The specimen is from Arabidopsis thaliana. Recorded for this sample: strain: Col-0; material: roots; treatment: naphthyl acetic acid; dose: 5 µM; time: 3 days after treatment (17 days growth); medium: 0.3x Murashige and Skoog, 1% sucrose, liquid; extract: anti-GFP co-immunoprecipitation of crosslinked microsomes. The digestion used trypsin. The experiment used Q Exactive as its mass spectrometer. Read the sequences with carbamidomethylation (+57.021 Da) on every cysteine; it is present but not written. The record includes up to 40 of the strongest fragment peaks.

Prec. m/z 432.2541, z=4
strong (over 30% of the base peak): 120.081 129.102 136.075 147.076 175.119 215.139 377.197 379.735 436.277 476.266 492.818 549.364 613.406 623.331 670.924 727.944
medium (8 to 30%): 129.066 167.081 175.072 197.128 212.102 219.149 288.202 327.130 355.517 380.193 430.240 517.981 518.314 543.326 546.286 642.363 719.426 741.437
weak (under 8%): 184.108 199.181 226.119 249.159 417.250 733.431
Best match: SSPNDKLLLVQSLRR (high)
PTMs: none
Formula: C74H132N24O23
Error: -1.4 ppm
Matched intensity: 56%
Bonds covered: 9 of 14
Neutral mass: 1724.987 Da
Order taken from the database: V10-R14
What each peak is: 175.119 = y1; 379.735 = y6²⁺; 436.277 = y7²⁺; 492.818 = y8²⁺; 549.364 = y9²⁺; 613.406 = y10²⁺; 670.924 = y11²⁺; 727.944 = y12²⁺; 517.981 = y13³⁺; 175.072 = b2; 642.363 = y5-NH3; 741.437 = y6-NH3; 719.426 = y12-NH3²⁺; 476.266 = b9-NH3²⁺; 147.076 = a2; 184.108 = int PN-CO; 212.102 = int PN; 327.130 = int PND; 518.314 = y13³⁺+i